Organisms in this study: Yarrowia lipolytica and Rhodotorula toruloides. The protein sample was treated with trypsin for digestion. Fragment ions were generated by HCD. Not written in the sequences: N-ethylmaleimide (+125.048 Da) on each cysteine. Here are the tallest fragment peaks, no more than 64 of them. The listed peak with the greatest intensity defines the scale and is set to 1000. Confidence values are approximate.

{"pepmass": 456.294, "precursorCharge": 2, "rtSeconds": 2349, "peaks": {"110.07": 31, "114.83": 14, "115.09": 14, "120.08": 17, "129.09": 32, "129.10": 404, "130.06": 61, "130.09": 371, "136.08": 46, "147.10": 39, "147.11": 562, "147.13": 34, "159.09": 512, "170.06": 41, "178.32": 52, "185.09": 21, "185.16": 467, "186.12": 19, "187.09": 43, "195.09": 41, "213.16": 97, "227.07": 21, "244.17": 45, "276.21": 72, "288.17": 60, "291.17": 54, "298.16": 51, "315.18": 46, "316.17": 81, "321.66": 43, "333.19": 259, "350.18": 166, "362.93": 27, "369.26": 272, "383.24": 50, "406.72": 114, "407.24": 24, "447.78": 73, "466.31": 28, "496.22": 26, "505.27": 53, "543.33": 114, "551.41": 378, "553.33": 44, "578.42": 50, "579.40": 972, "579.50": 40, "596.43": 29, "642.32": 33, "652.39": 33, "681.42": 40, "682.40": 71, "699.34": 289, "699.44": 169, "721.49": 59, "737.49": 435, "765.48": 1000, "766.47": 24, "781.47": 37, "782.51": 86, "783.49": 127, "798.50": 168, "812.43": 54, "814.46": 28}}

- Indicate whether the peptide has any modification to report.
  Negative.

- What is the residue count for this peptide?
  7 residues in total.

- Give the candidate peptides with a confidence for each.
  LVRPIWK 0.99

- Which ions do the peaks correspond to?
  129.10 -> y1-H2O, 130.09 -> y1-NH3, 147.11 -> y1, 159.09 -> immonium W, 185.16 -> a2, 213.16 -> b2, 315.18 -> y2-H2O, 316.17 -> y2-NH3, 333.19 -> y2, 369.26 -> b3, 383.24 -> b6 2+, 447.78 -> prec-NH3 2+, 466.31 -> b4, 543.33 -> y4, 551.41 -> a5, 553.33 -> int. RPIW, 579.40 -> b5, 682.40 -> y5-NH3, 737.49 -> a6, 765.48 -> b6, 781.47 -> y6-NH3, 798.50 -> y6

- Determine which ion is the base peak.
  m/z 765.48 represents b6, namely the first 6 residues (LVRPIW), charge 1+.

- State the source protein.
  BY PROTMAP: gi|342321222|gb|EGU13157.1| Nucleoporin [Rhodotorula glutinis ATCC 204091] (FGENESH: predicted gene_12.65, A0A0K3CK19, Rhodotorula toruloides), residues 1250 to 1256; number of other genes with the same peptide: 3.